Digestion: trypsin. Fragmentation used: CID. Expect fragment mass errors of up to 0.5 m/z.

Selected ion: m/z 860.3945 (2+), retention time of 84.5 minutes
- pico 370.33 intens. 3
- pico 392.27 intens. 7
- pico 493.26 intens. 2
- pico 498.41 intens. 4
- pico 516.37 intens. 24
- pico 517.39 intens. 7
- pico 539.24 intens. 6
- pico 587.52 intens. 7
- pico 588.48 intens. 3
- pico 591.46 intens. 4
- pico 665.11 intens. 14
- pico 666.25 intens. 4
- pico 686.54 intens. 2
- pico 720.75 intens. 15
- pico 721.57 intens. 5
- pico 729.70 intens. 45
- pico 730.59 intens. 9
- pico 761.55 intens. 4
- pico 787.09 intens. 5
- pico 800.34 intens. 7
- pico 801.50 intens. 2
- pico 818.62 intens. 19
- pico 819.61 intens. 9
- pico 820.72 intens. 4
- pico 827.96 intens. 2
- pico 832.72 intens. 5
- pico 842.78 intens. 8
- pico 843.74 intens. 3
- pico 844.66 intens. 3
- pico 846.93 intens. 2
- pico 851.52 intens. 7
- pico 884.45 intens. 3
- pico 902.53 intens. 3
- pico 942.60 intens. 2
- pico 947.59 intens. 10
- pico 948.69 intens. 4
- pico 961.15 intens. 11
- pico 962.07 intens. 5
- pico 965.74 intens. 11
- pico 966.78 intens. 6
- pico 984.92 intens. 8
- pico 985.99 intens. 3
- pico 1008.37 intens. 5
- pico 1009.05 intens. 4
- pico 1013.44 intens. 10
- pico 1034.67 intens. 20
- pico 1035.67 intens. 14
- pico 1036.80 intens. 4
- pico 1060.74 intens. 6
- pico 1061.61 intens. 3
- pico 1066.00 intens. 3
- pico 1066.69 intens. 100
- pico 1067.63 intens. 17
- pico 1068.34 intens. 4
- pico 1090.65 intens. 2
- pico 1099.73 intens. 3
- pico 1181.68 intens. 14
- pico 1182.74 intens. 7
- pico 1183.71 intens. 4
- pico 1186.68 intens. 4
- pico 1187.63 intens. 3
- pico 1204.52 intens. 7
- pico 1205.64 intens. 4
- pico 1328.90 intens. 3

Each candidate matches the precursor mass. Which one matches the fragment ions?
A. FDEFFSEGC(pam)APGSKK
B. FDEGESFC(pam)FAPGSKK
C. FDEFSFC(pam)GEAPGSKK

A

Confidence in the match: high, 90%
Fragment ions: 516.37 = y5; 587.52 = y6; 761.55 = y7; 818.62 = y8; 947.59 = y9; 1034.67 = y10; 1181.68 = y11; 665.11 = y12(2+); 729.70 = y13(2+); 392.27 = b3; 539.24 = b4; 686.54 = b5; 902.53 = b7; 1204.52 = b10; 498.41 = y5-H2O; 884.45 = b7-H2O; 1186.68 = b10-H2O; 517.39 = y5 isotope; 588.48 = y6 isotope; 819.61 = y8 isotope; 948.69 = y9 isotope; 1035.67 = y10 isotope; 1182.74 = y11 isotope; 1187.63 = b10-H2O isotope; 1205.64 = b10 isotope